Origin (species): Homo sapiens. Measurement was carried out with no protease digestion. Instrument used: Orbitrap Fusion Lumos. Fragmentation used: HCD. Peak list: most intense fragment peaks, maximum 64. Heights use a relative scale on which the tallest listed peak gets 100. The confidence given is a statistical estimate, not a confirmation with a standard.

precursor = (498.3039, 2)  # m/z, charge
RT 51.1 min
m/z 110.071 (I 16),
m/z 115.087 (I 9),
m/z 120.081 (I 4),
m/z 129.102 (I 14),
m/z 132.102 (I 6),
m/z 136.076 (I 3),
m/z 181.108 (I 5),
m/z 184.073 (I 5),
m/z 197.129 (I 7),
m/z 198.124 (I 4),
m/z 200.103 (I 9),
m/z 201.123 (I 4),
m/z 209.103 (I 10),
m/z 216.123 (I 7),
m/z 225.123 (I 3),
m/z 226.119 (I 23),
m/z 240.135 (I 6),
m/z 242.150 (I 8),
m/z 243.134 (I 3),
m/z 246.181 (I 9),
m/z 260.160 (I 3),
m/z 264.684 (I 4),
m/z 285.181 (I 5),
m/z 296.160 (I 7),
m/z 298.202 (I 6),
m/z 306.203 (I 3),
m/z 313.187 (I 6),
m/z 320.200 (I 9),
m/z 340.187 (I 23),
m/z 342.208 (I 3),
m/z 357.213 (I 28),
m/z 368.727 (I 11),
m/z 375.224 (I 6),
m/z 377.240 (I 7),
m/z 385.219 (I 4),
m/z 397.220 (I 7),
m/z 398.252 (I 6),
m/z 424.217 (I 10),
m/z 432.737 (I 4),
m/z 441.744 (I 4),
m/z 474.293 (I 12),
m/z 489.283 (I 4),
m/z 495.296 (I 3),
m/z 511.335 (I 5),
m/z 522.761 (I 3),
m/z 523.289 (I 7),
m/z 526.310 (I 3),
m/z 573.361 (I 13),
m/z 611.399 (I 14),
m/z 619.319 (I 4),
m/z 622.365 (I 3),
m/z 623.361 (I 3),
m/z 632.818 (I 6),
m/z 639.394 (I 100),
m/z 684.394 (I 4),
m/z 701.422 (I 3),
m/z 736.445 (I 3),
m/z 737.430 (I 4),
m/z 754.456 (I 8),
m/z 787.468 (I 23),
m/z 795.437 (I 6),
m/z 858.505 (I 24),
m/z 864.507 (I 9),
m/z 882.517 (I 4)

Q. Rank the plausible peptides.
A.
1. LQRLQPQL - 99%

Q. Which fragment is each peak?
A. y1 (132.102), y2 (260.160), y3 (357.213), y6 (754.456), y7 (882.517), b2 (242.150), b3 (398.252), b4 (511.335), b5 (639.394), b5 2+ (320.200), b6 (736.445), b6 2+ (368.727), b7 (864.507), y2-NH3 (243.134), y3-NH3 (340.187), y6-NH3 (737.430), b2-NH3 (225.123), b5-NH3 (622.365), a5 (611.399), int. QP-CO (198.124), int. QP (226.119), int. QRLQ (526.310)

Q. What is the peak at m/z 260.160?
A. m/z 260.160: y2, the last 2 residues (QL), charge 1+.